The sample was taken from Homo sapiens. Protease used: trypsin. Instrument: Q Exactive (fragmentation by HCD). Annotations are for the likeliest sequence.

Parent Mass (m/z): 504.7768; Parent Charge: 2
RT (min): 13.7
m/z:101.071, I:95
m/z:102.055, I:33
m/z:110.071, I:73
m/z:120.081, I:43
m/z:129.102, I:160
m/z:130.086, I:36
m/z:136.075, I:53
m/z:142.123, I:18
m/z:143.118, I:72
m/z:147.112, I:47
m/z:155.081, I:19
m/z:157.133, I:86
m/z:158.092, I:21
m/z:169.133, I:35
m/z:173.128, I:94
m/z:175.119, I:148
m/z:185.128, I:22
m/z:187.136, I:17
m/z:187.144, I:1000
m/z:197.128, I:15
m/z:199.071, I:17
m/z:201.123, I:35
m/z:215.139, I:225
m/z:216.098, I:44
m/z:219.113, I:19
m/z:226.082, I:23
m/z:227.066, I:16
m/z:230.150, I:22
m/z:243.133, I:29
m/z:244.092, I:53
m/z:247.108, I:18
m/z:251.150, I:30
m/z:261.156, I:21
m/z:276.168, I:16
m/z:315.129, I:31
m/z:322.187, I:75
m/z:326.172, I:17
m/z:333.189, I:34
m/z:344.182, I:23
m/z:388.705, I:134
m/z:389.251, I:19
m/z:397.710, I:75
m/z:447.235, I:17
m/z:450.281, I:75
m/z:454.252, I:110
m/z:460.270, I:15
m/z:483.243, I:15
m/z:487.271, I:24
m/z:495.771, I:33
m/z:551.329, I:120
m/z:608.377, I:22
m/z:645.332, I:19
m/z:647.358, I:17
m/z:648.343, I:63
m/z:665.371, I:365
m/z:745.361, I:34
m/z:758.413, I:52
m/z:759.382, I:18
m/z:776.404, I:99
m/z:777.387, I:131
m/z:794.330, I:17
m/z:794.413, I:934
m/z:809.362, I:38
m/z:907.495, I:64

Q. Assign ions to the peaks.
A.
187.144 a2
794.413 y6
665.371 y5
215.139 b2
175.119 y1
388.705 y6-H2O 2+
777.387 y6-NH3
551.329 y4
454.252 y7 2+
776.404 y6-H2O
450.281 y3
322.187 y2
397.710 y6 2+
907.495 y7
648.343 y5-NH3
244.092 internal EN
216.098 internal NT
120.081 imm F
333.189 y5 2+
495.771 parent-H2O 2+
102.055 imm E
243.133 internal LE
226.082 internal EN-H2O
344.182 b3
230.150 internal TK
158.092 y1-NH3
647.358 y5-H2O
326.172 b3-H2O
276.168 y4 2+
197.128 b2-H2O

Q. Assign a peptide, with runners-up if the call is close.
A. TLENTKFR (very strong)

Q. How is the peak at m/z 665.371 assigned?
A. m/z 665.371 is due to y5, that is, the last 5 residues (NTKFR), charge 1+.

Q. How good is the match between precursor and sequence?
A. Calc. m/z 504.7773, error -0.9 ppm.

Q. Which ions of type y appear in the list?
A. y1, y2, y3, y4, y5, y6 and y7.